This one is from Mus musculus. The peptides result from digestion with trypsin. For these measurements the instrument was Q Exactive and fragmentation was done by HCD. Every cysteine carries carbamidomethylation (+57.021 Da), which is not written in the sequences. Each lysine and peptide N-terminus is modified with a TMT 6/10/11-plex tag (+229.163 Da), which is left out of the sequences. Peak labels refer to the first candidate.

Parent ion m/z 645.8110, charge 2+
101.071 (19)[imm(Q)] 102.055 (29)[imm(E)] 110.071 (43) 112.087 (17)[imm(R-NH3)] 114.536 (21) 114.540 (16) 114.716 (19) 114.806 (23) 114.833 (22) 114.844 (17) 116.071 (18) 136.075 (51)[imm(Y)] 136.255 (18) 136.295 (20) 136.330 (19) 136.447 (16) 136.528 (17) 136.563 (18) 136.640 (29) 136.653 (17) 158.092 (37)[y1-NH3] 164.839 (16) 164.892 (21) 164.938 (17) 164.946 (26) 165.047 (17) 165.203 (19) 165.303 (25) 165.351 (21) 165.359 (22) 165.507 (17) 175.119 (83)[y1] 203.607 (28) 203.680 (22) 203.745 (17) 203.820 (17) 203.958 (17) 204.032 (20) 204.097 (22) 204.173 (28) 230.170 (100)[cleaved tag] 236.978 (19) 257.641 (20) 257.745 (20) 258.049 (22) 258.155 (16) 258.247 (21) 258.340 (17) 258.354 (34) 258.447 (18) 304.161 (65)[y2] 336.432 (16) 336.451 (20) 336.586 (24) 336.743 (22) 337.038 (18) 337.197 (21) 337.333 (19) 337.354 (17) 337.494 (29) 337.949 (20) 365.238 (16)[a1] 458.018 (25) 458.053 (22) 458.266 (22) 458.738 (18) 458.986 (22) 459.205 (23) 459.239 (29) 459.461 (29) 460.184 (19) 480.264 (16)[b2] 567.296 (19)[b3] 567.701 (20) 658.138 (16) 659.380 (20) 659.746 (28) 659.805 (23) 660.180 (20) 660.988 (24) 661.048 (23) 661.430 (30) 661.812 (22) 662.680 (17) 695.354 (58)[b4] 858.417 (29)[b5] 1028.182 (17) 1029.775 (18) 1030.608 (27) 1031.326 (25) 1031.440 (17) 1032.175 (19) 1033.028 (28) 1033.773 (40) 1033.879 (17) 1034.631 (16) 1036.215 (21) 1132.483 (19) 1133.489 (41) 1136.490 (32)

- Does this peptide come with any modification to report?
  Nope.

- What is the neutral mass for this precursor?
  Result 1289.607 Da; calc: (m/z − 1.00728) × 2.

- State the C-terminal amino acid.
  Arginine [R].

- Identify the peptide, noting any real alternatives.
  YSSQYEER (confidence 99%)

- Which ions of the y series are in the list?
  y1 and y2.

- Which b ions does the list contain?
  b2, b3, b4 and b5.